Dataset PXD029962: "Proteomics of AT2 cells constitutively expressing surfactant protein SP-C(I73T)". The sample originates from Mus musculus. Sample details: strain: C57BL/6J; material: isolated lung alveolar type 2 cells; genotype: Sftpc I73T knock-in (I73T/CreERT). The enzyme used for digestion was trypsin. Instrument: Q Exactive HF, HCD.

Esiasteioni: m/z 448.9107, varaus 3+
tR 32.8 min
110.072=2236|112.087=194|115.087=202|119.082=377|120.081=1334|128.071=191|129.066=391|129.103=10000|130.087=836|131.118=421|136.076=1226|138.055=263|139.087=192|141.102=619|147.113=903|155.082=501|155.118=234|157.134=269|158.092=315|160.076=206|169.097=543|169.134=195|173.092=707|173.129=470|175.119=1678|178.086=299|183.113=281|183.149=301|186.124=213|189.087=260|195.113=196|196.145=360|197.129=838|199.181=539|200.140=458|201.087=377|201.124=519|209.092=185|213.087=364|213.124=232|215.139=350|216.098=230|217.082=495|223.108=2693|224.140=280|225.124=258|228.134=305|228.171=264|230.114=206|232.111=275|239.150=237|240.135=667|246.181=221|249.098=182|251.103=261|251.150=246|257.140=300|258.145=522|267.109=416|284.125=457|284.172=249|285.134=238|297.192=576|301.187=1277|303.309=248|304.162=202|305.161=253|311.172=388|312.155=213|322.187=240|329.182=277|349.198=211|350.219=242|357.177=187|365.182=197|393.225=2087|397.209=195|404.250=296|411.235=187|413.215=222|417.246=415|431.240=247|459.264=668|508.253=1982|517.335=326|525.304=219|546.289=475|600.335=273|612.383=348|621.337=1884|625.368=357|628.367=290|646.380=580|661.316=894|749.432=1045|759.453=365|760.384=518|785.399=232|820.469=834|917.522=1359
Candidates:
  QLSQKVDELER - 0.90
Modified residues: none; Molecular formula: C56H97N17O21; Calculated monoisotopic mass: 1343.7045 Da; Precursor mass error: +4.3 ppm; Protein match: Outer dense fiber protein 2 (Odf2, A3KGV1); Position in protein: 661-671; Species: Mus musculus; Precursor neutral mass: 1343.710 Da
Ions assigned: {"y1": 175.119, "y2": 304.162, "y3": 417.246, "y4": 546.289, "y5": 661.316, "y6": 760.384, "b3": 329.182, "y1-NH3": 158.092, "b2-H2O": 224.140, "b2-NH3": 225.124, "b3-H2O": 311.172, "b3-NH3": 312.155, "a3": 301.187, "Imm-R-NH3": 112.087}
Probably mixed in: VKAEPAKIDAFR, 3+, precursor 448.93. Ions: b2 228.171, y2 322.187, y3 393.225, y4 508.253, b5 525.304, y5 621.337, y6 749.432, y7 820.469, y8 917.522